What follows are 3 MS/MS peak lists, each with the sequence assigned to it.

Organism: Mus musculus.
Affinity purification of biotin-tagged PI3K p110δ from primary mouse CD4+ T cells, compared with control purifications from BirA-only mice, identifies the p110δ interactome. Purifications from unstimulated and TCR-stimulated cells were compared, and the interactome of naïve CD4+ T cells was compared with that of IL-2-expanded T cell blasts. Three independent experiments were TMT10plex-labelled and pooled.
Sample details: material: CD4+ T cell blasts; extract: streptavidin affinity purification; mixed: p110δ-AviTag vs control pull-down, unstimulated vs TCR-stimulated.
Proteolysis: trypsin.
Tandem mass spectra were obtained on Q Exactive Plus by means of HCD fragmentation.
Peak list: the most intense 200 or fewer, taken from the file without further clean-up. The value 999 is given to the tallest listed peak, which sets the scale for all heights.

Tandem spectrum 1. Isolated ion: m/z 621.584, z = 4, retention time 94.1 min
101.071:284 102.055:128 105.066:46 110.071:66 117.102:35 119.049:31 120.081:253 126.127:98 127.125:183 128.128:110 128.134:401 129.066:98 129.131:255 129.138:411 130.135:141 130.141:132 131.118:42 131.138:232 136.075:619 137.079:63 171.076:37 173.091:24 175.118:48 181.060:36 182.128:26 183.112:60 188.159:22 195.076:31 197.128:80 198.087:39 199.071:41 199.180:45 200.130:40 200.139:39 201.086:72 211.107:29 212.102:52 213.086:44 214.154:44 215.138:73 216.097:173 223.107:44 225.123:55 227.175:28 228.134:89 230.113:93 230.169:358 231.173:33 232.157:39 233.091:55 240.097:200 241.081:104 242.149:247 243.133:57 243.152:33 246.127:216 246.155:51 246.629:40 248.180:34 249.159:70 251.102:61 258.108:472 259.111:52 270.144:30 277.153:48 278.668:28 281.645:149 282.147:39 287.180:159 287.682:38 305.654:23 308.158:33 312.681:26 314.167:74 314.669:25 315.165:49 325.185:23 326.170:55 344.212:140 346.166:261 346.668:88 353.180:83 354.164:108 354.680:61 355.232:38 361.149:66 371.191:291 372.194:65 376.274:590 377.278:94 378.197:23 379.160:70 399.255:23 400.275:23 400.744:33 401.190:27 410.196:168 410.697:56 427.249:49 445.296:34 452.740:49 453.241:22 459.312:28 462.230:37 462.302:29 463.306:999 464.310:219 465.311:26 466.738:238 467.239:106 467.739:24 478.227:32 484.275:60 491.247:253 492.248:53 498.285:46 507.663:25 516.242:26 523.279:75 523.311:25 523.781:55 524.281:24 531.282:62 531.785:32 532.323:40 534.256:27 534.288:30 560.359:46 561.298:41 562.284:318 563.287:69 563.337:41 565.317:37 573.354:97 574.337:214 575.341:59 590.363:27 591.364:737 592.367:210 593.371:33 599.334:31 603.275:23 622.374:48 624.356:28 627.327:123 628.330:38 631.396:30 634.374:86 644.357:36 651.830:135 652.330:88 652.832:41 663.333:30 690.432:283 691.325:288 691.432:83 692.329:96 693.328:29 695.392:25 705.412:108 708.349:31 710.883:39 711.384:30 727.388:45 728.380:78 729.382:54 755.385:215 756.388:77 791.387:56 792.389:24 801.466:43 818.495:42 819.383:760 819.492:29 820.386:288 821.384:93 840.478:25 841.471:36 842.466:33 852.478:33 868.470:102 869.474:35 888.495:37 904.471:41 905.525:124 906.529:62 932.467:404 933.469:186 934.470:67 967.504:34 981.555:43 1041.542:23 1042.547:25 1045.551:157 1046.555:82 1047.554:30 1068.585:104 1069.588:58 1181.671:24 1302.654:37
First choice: (+229.16)-NM(+15.99)AEQIIQEIYSQVQSK(+229.16)
P(correct): 0.99
Formula: C102[13C]8H181N25[15N]2O35S
Intensity explained: 75%
Bonds covered: 15 of 16
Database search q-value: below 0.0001
Measured neutral mass: 2482.307 Da
Matched peaks: 101.07 imm(Q); 102.06 imm(E); 126.13 reporter; 127.13 reporter; 128.13 reporter; 128.13 reporter; 129.13 reporter; 129.14 reporter; 130.14 reporter; 130.14 reporter; 131.14 reporter; 136.08 imm(Y); 137.08 imm(Y) isotope; 173.09 internal AE-CO; 198.09 internal SQ-H2O; 199.18 internal II-CO; 200.14 internal QV-CO; 201.09 internal AE; 214.15 internal QI-CO; 215.14 internal EI-CO; 216.10 internal SQ; 223.11 internal YS-CO; 225.12 internal EI-H2O; 227.18 internal II; 228.13 internal QV; 230.11 internal EQ-CO; 230.17 whole tag; 231.17 whole tag isotope; 232.16 y2^2; 233.09 internal YS-H2O; 240.10 internal EQ-H2O; 242.15 internal QI; 243.13 internal EI; 243.15 internal QI isotope; 249.16 internal IY-CO; 251.10 internal YS; 258.11 internal EQ; 259.11 internal EQ isotope; 277.15 internal IY; 287.18 y3-H2O^2; 287.68 y3-H2O^2 isotope; 315.17 internal SQV; 344.21 b1; 353.18 internal EQI-H2O; 355.23 internal QII; 361.15 internal YSQ-H2O; 371.19 internal EQI; 372.19 internal EQI isotope; 376.27 y1; 377.28 y1 isotope; 379.16 internal YSQ; 400.74 y5-H2O^2; 427.25 b2-CH4SO; 445.30 y2-H2O; 463.31 y2; 464.31 y2 isotope; 465.31 y2 2nd isotope; 478.23 internal YSQV; 484.28 internal EQII; 491.25 b2; 492.25 b2 isotope; 498.29 b3-CH4SO; 534.26 internal QEIY; 534.29 a3; 562.28 b3; 563.29 b3 isotope; 573.35 y3-H2O; 574.34 y3-NH3; 575.34 y3-NH3 isotope; 591.36 y3; 592.37 y3 isotope; 593.37 y3 2nd isotope; 627.33 b4-CH4SO; 628.33 b4-CH4SO isotope; 663.33 a4; 690.43 y4; 691.33 b4; 691.43 y4 isotope; 692.33 b4 isotope; 693.33 b4 2nd isotope; 710.88 y10-H2O^2; 711.38 y10-H2O^2 isotope; 755.39 b5-CH4SO; 756.39 b5-CH4SO isotope; 791.39 a5; 792.39 a5 isotope; 801.47 y5-NH3; 818.50 y5; 819.38 b5; 819.49 y5 isotope; 820.39 b5 isotope; 821.38 b5 2nd isotope; 868.47 b6-CH4SO; 869.47 b6-CH4SO isotope; 888.50 y6-NH3; 904.47 a6; 905.53 y6; 906.53 y6 isotope; 932.47 b6; 933.47 b6 isotope; 934.47 b6 2nd isotope; 981.56 b7-CH4SO; 1045.55 b7; 1046.56 b7 isotope; 1047.55 b7 2nd isotope; 1068.59 y7; 1069.59 y7 isotope; 1181.67 y8; 1302.65 b9

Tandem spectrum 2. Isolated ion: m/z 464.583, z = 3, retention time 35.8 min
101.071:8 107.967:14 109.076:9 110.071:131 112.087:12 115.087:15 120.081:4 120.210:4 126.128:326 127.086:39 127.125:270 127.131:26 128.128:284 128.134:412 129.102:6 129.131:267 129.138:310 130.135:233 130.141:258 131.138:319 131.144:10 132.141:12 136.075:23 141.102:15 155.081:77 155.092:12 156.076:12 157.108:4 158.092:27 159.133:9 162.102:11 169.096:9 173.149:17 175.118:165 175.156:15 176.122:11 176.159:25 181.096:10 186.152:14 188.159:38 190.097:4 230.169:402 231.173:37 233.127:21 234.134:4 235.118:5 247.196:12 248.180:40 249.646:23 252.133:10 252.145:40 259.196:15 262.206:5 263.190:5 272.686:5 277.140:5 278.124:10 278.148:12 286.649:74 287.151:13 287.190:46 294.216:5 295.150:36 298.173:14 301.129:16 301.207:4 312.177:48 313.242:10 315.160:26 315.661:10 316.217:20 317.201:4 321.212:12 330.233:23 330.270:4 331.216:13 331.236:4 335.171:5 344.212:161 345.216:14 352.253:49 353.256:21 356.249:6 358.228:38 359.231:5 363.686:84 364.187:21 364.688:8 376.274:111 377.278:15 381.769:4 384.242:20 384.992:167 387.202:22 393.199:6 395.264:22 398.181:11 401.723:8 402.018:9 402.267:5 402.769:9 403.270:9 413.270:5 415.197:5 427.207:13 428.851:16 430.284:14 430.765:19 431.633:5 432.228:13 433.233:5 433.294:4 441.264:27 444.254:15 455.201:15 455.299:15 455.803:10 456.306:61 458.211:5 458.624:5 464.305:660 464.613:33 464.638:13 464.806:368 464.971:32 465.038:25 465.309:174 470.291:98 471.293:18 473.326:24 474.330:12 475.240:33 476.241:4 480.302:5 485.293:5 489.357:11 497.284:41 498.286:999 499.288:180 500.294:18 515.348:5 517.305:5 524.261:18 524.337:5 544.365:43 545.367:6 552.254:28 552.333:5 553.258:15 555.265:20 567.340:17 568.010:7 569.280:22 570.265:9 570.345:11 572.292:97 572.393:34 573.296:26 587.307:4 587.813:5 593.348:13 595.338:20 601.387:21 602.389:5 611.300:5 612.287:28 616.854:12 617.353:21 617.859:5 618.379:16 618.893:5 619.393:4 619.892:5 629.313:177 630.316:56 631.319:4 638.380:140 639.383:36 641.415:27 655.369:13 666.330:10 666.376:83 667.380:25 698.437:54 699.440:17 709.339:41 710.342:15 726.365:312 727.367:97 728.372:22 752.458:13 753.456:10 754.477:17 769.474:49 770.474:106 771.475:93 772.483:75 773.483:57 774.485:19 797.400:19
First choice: (+229.16)-GGPGPAPGPYHR
P(correct): 0.99
Formula: C60[13C]4H95N18[15N]O16
Intensity explained: 67%
Bonds covered: 11 of 11
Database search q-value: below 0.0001
Measured neutral mass: 1390.727 Da
Matched peaks: 110.07 imm(H); 112.09 imm(R-NH3); 126.13 reporter; 127.09 internal GP-CO; 127.13 reporter; 127.13 reporter; 128.13 reporter; 128.13 reporter; 129.13 reporter; 129.14 reporter; 130.14 reporter; 130.14 reporter; 131.14 reporter; 131.14 reporter; 132.14 reporter isotope; 136.08 imm(Y); 141.10 internal PA-CO; 155.08 internal GP; 157.11 y1-H2O; 158.09 y1-NH3; 169.10 internal PA; 175.12 y1; 176.12 y1 isotope; 230.17 whole tag; 231.17 whole tag isotope; 252.13 internal PGP; 259.20 a1; 286.65 y4^2; 287.15 y4^2 isotope; 287.19 b1; 295.15 y2-NH3; 301.13 internal YH; 312.18 y2; 315.16 y5^2; 315.66 y5^2 isotope; 316.22 a2; 344.21 b2; 345.22 b2 isotope; 363.69 y6^2; 364.19 y6^2 isotope; 364.69 y6^2 2nd isotope; 398.18 internal PYH; 413.27 a3; 415.20 internal PGPY; 441.26 b3; 455.20 internal GPYH; 458.21 y3-NH3; 470.29 a4; 471.29 a4 isotope; 475.24 y3; 476.24 y3 isotope; 498.29 b4; 499.29 b4 isotope; 500.29 b4 2nd isotope; 552.25 internal PGPYH; 553.26 internal PGPYH isotope; 555.27 y4-NH3; 567.34 a5; 572.29 y4; 573.30 y4 isotope; 595.34 b5; 612.29 y5-NH3; 629.31 y5; 630.32 y5 isotope; 631.32 y5 2nd isotope; 638.38 a6; 639.38 a6 isotope; 666.38 b6; 667.38 b6 isotope; 709.34 y6-NH3; 710.34 y6-NH3 isotope; 726.37 y6; 727.37 y6 isotope; 728.37 y6 2nd isotope; 797.40 y7

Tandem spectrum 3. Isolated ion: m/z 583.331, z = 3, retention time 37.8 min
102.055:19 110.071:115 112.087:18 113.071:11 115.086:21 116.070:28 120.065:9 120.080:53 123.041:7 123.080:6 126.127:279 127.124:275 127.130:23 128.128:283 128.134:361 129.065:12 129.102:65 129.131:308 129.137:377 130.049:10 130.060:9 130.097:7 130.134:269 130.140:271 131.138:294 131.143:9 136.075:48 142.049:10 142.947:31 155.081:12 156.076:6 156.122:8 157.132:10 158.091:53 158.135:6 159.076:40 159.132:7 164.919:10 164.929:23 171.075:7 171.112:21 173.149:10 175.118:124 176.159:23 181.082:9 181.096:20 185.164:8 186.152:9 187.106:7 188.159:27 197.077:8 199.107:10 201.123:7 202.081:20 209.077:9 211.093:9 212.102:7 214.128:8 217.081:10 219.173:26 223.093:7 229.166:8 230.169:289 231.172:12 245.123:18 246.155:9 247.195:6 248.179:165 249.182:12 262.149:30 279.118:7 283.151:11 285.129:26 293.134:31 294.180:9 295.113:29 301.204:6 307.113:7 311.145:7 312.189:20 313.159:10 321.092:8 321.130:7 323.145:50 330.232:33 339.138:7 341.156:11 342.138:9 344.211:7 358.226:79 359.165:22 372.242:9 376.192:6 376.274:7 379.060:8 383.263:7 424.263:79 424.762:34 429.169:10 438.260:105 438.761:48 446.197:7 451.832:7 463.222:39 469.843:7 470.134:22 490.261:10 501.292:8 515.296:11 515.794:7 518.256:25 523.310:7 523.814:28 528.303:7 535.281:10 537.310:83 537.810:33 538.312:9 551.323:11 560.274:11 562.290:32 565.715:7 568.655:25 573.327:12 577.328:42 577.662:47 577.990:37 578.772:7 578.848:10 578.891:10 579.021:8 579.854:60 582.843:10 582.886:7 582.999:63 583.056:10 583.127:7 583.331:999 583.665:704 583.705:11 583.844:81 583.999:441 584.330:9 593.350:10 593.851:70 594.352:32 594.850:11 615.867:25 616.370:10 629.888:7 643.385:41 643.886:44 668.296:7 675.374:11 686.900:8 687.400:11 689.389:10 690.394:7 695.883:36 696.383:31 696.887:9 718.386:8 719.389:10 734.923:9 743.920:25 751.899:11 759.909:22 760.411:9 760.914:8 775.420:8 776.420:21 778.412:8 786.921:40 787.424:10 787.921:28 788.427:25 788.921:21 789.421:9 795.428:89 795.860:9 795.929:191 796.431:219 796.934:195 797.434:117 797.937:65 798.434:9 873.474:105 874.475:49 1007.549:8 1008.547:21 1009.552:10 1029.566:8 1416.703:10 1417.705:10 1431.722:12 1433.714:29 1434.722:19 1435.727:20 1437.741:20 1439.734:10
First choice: (+229.16)-QC(+57.02)K(+229.16)PTIVSNSR
P(correct): 0.99
Formula: C68[13C]8H132N20[15N]2O22S
Intensity explained: 67%
Bonds covered: 10 of 10
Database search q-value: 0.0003
Measured neutral mass: 1746.971 Da
Matched peaks: 112.09 imm(R-NH3); 126.13 reporter; 127.12 reporter; 127.13 reporter; 128.13 reporter; 128.13 reporter; 129.13 reporter; 129.14 reporter; 130.13 reporter; 130.14 reporter; 131.14 reporter; 131.14 reporter; 158.09 y1-NH3; 175.12 y1; 230.17 whole tag; 231.17 whole tag isotope; 245.12 y2-NH3; 262.15 y2; 294.18 internal PTI-H2O; 312.19 internal PTI; 330.23 a1; 358.23 b1; 359.17 y3-NH3; 376.19 y3; 438.26 b3^2; 438.76 b3^2 isotope; 446.20 y4-NH3; 463.22 y4; 490.26 a2; 518.26 b2; 528.30 b5-H2O^2; 537.31 b5^2; 537.81 b5^2 isotope; 538.31 b5^2 2nd isotope; 562.29 y5; 577.33 precursor-H2O^3; 577.66 precursor-H2O^3 isotope; 583.33 precursor^3; 583.67 precursor^3 isotope; 584.00 precursor^3 2nd isotope; 584.33 precursor^3 3rd isotope; 593.85 b6^2; 594.35 b6^2 isotope; 594.85 b6^2 2nd isotope; 615.87 y9^2; 616.37 y9^2 isotope; 643.39 b7^2; 643.89 b7^2 isotope; 675.37 y6; 686.90 b8^2; 687.40 b8^2 isotope; 695.88 y10^2; 696.38 y10^2 isotope; 696.89 y10^2 2nd isotope; 734.92 b9-H2O^2; 743.92 b9^2; 776.42 y7; 873.47 y8; 874.48 y8 isotope